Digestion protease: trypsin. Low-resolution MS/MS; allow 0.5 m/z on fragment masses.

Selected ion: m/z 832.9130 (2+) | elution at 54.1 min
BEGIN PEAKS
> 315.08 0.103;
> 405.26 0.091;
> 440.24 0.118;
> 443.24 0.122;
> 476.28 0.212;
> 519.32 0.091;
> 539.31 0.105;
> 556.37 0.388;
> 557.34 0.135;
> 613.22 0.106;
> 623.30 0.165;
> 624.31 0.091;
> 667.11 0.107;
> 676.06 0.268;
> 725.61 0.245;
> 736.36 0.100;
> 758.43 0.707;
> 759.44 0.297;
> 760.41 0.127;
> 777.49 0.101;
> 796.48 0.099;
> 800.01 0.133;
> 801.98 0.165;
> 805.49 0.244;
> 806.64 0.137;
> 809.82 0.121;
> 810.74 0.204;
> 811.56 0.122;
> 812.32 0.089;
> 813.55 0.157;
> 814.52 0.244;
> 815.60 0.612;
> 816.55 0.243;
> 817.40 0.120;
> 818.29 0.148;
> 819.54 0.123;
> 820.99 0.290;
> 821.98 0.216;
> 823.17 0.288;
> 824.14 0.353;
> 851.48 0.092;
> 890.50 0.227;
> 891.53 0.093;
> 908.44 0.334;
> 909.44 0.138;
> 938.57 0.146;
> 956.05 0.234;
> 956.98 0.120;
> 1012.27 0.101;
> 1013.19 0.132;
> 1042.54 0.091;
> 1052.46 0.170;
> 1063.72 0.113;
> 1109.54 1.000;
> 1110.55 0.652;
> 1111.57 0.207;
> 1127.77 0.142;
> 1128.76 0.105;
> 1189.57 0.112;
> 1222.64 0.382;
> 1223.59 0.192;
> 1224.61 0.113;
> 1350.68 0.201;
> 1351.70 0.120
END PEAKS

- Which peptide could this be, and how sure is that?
  1) SGAVQIGNSDLFAEEK	99%

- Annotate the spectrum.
  1109.54 y10
1110.55 y10+i
556.37 b6
1222.64 y11
824.14 prec-H2O^2
676.06 y12^2
725.61 y13^2
814.52 b9
476.28 y4
1350.68 y12
1223.59 y11+i
1052.46 y9
623.30 y5
938.57 y8
557.34 b6+i
443.24 b5
1351.70 y12+i
1189.57 b12
539.31 b6-NH3
315.08 b4
736.36 y6
796.48 b9-H2O
851.48 y7
1042.54 b11
405.26 y3

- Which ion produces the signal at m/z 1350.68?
  The peak at m/z 1350.68 is the ion y12, which here means the last 12 residues (QIGNSDLFAEEK), charge 1+.

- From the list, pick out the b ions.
  b4, b5, b6, b9, b11 and b12.

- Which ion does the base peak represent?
  The ion observed at m/z 1109.54 is y10. It represents the last 10 residues (GNSDLFAEEK), charge 1+.

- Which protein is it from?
  Phosphate-binding protein PstS 1 (pstS1, Q8E5K2, Streptococcus agalactiae), residues 77 to 92.